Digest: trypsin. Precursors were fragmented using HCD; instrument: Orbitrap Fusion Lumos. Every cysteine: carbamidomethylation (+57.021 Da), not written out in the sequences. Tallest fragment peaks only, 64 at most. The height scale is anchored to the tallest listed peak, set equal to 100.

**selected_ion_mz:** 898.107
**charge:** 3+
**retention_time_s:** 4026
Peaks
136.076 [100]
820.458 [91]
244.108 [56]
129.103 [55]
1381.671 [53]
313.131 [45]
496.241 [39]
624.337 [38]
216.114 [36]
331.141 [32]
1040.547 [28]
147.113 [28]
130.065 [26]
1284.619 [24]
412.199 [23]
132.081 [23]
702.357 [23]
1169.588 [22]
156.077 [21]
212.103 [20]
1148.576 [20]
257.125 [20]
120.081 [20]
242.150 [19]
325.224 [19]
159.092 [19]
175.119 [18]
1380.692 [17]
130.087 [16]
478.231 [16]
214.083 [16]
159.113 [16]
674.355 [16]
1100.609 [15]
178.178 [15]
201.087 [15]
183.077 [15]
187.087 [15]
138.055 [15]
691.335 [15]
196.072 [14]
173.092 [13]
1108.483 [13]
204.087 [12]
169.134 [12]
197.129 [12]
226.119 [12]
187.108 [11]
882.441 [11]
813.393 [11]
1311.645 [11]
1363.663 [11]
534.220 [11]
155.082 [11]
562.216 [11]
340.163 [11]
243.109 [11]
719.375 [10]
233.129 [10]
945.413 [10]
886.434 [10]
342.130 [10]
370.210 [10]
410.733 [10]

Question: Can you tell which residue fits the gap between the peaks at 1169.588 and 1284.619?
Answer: The peaks are 115.031 apart, matching asparagine (N) with deamidation with residue mass 115.027.

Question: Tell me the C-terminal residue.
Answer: The residue is lysine (K).

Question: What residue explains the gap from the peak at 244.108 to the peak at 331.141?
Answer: A difference of 87.033 is observed; it matches serine (S), residue mass 87.032.

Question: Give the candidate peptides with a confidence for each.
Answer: GWSVLQADKYYPN[+0.9840]EGYPVKGYEK
Reliability: confident

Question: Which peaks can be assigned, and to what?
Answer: y1 (147.113) | y4 (496.241) | y5 (624.337) | y7 (820.458) | y7^2 (410.733) | y9 (1040.547) | y10 (1169.588) | y11 (1284.619) | y12 (1381.671) | y12^2 (691.335) | b2 (244.108) | b3 (331.141) | b10 (1148.576) | b11 (1311.645) | y1-H2O (129.103) | y1-NH3 (130.087) | y4-H2O (478.231) | y12-H2O (1363.663) | b3-H2O (313.131) | b4-H2O (412.199) | a2 (216.114) | internal SV-CO (159.113) | internal PV-CO (169.134) | internal SV (187.108) | internal PV (197.129) | internal LQ (242.150) | internal PVK (325.224) | internal PN[+0.9840]E (342.130) | internal PN[+0.9840]EGY (562.216) | internal PVKGYE (674.355) | immonium Y (136.076) | immonium W (159.092)

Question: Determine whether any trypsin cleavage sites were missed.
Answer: The missed-cleavage count is 2, with no cut after K9 and K19.

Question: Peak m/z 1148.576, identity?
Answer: m/z 1148.576 is labelled b10, which refers to the first 10 residues (GWSVLQADKY), charge 1+.

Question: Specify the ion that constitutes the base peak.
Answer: Assignment for m/z 136.076: immonium Y, i.e. the immonium ion of tyrosine.

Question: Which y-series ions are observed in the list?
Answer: y1, y4, y5, y7, y9, y10, y11 and y12.